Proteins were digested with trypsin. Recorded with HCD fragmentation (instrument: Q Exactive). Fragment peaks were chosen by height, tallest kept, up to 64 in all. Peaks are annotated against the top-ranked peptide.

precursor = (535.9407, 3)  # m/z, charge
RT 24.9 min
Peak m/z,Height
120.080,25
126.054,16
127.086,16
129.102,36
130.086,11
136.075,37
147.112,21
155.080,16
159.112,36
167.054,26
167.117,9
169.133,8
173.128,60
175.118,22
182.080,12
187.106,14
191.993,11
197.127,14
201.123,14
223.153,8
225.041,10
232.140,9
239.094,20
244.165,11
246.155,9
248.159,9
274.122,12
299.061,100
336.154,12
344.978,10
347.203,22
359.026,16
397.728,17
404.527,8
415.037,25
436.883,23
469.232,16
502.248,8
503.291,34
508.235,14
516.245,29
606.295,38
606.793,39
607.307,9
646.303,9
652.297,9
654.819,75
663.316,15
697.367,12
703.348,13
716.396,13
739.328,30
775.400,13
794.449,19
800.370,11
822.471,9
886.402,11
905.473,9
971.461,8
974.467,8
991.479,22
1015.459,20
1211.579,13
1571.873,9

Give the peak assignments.
y1 +K (147.112), y5 (663.316), y6 +H (800.370), y8 +NT (1015.459), y8^2 (508.235), y10 +PV (1211.579), y10^2 (606.295), y11^2 +P (654.819), y11^3 (436.883), y12^2 +P (703.348), y12^3 (469.232), b2 +TV (201.123), y1-H2O (129.102), y1-NH3 (130.086), y11-NH3^2 (646.303), a2 (173.128), y10^2 M+1 (606.793)

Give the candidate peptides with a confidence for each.
TVPPPVNTHQEQMK (prob. 0.99)